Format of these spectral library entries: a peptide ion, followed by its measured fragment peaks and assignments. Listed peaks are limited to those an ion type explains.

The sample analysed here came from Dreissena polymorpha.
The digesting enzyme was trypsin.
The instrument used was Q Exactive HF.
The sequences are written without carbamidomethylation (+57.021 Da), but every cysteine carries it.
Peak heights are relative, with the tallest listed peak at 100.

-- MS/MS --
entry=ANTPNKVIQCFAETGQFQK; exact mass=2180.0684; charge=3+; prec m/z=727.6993
mass/charge | height (%) | assignment
----- | ----- | -----
169.061 | 27.9 | b2-NH3
186.087 | 88.7 | b2
212.103 | 23.1 | internal PN
242.150 | 14.6 | internal IQ
257.160 | 13.1 | y2-H2O
258.145 | 37.5 | y2-NH3
275.172 | 24.5 | y2
276.134 | 29.7 | internal QF
287.133 | 60.9 | b3
340.196 | 41.8 | internal PNK
422.239 | 51.6 | y3
439.265 | 14.4 | internal PNKV
607.321 | 55.4 | y5
707.376 | 39.2 | b7-H2O
708.370 | 100.0 | y6
725.392 | 33.9 | b7
819.405 | 25.4 | y7-H2O
837.410 | 62.3 | y7
838.463 | 28.8 | b8
908.442 | 77.5 | y8
966.532 | 13.5 | b9
1055.520 | 38.7 | y9
1109.552 | 22.4 | b10-NH3
1215.550 | 27.7 | y10
Certainty: 0.99

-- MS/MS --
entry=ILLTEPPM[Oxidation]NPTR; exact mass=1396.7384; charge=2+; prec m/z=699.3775
mass/charge | height (%) | assignment
----- | ----- | -----
175.119 | 12.7 | y1
187.144 | 5.5 | internal LT-CO
197.128 | 15.2 | internal LT-H2O
199.181 | 64.0 | a2
213.087 | 6.3 | internal TE-H2O
215.139 | 11.3 | internal LT
227.175 | 79.3 | b2
231.098 | 9.7 | internal TE
310.212 | 9.5 | internal LLT-H2O
326.171 | 17.5 | internal LTE-H2O
328.223 | 6.1 | internal LLT
340.260 | 8.1 | b3
344.182 | 13.8 | internal LTE
366.179 | 9.7 | y6²⁺
373.220 | 5.7 | y3
382.706 | 12.5 | y7-CH4SO²⁺
414.705 | 43.7 | y7²⁺
423.294 | 4.9 | b4-H2O
441.305 | 4.8 | b4
457.265 | 7.5 | internal LLTE
487.262 | 4.9 | y4
667.352 | 7.5 | y6-CH4SO
731.353 | 10.0 | y6
764.405 | 98.3 | y7-CH4SO
811.381 | 4.8 | y7-NH3
828.403 | 100.0 | y7
893.448 | 12.2 | y8-CH4SO
957.447 | 10.2 | y8
994.497 | 26.8 | y9-CH4SO
1058.496 | 17.5 | y9
1107.582 | 18.1 | y10-CH4SO
1171.575 | 9.6 | y10
Certainty: 0.99

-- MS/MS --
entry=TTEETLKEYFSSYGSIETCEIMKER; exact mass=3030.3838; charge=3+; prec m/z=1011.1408
mass/charge | height (%) | assignment
----- | ----- | -----
304.161 | 13.5 | y2
314.134 | 17.5 | b3-H2O
432.255 | 16.0 | y3
544.226 | 10.5 | b5-H2O
563.301 | 28.9 | y4
598.274 | 12.0 | y9²⁺
657.303 | 13.9 | b6-H2O
675.316 | 13.3 | b6
676.385 | 21.9 | y5
726.845 | 7.4 | y12²⁺
805.416 | 14.5 | y6
932.456 | 15.6 | b8
965.456 | 47.0 | y7
1066.498 | 85.4 | y8
1095.516 | 24.2 | b9
1177.545 | 13.9 | y9-H2O
1179.038 | 15.7 | y19²⁺
1195.544 | 100.0 | y9
1242.572 | 7.1 | b10
1308.629 | 34.0 | y10
1395.671 | 33.5 | y11
1416.644 | 12.4 | b12
1452.673 | 55.9 | y12
1615.764 | 16.1 | y13
Certainty: 0.90